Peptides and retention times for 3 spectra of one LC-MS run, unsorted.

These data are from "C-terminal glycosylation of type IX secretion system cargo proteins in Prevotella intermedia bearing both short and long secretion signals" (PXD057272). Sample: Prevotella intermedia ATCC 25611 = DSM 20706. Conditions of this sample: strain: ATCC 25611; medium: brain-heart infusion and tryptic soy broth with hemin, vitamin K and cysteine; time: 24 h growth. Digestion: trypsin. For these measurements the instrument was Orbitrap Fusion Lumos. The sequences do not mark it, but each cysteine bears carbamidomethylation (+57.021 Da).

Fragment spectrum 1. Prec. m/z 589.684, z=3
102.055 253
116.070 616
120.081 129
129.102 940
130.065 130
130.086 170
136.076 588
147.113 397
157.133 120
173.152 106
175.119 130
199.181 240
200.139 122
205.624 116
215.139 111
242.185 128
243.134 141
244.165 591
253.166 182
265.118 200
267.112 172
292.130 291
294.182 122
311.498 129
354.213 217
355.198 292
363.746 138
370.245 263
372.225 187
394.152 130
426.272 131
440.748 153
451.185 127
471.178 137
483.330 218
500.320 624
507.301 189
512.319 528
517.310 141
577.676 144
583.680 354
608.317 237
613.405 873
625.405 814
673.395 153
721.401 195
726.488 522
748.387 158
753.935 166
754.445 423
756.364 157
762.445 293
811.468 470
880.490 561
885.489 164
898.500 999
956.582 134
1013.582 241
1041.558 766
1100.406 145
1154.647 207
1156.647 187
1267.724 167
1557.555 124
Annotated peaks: y1 (147.113), y2 (244.165), y3 (372.225), y4 (500.320), y5 (613.405), y6 (726.488), y6 2+ (363.746), y8 (956.582), y9 2+ (507.301), b4 (512.319), b5 (625.405), b6 (754.445), b7 (811.468), b8 (898.500), b9 (1041.558), b10 (1154.647), b11 (1267.724), b13 2+ (762.445), y1-H2O (129.102), y1-NH3 (130.086), y3-H2O (354.213), y3-NH3 (355.198), y7-H2O 2+ (426.272), b2-NH3 (253.166), b8-H2O (880.490), b8-H2O 2+ (440.748), b13-NH3 2+ (753.935), p-H2O 3+ (583.680), int(EL-CO) (215.139), int(IK) (242.185), int(EL) (243.134), int(IKQ) (370.245), int(LIKQ) (483.330), E immonium (102.055)
Putative peptide: IRELLEGSE(+14.02)LIKQPK 0.90
Recorded at 33.4 min

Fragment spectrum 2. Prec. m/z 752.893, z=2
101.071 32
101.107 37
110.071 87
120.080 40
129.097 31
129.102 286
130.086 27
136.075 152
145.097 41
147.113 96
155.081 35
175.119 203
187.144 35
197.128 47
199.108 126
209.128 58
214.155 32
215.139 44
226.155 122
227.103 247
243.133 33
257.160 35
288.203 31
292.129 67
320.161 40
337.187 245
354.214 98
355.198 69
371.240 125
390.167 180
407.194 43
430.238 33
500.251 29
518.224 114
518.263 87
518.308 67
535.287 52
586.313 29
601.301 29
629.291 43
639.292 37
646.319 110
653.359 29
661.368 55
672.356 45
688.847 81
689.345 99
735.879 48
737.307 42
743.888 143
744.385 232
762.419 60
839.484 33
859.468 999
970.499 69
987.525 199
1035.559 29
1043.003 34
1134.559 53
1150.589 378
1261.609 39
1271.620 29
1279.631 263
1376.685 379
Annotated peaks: y1 (175.119), y3 (371.240), y4 (518.308), y5 (661.368), y6 (762.419), y7 (859.468), y7 2+ (430.238), y8 (987.525), y9 (1150.589), y10 (1279.631), y11 (1376.685), y11 2+ (688.847), b2 (226.155), b3 (355.198), b4 (518.263), b5 (646.319), y2-NH3 (257.160), y3-NH3 (354.214), y8-NH3 (970.499), b2-NH3 (209.128), b3-H2O (337.187), b4-H2O (500.251), b5-NH3 (629.291), a1 (101.107), p-H2O 2+ (743.888), p-NH3 2+ (744.385), int(PV) (197.128), int(PT) (199.108), int(PE) (227.103), int(YQ) (292.129), int(PEY) (390.167), int(PEYQ) (518.224), Q immonium (101.071), F immonium (120.080), Y immonium (136.075), y11 2+ 13C (689.345)
Putative peptide: KPEYQPTE(+14.02)FPVR 0.90
Recorded at 30.8 min

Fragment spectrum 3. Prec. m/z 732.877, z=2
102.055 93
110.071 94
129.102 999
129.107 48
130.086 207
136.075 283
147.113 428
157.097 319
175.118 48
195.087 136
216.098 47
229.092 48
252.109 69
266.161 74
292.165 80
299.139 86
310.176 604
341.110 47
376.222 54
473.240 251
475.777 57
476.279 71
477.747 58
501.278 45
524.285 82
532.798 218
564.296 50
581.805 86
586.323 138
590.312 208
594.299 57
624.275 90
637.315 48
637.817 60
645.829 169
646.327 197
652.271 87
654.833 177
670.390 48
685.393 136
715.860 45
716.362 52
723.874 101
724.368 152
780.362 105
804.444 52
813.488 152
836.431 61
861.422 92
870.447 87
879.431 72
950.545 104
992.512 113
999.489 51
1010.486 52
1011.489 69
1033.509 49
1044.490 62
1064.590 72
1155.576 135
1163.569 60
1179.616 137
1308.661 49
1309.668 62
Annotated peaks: y1 (147.113), y2 (310.176), y3 (473.240), y4 (586.323), y5 (685.393), y6 (813.488), y7 (950.545), y7 2+ (475.777), y8 (1064.590), y8 2+ (532.798), y9 (1179.616), y9 2+ (590.312), y10 (1308.661), y10 2+ (654.833), b2 (157.097), b6 (652.271), b7 (780.362), b8 (879.431), b9 (992.512), b10 (1155.576), y1-NH3 (130.086), y2-H2O (292.165), y8-NH3 2+ (524.285), y10-H2O 2+ (645.829), b8-H2O (861.422), a2 (129.102), a6 (624.275), p-H2O 2+ (723.874), p-NH3 2+ (724.368), int(NH) (252.109), int(HK) (266.161), int(VLY) (376.222), E immonium (102.055), H immonium (110.071), Y immonium (136.075), y10-H2O 2+ 13C (646.327), y10 13C (1309.668)
Putative peptide: GVEN(+0.98)NHKVLYYK 0.98
Recorded at 24.1 min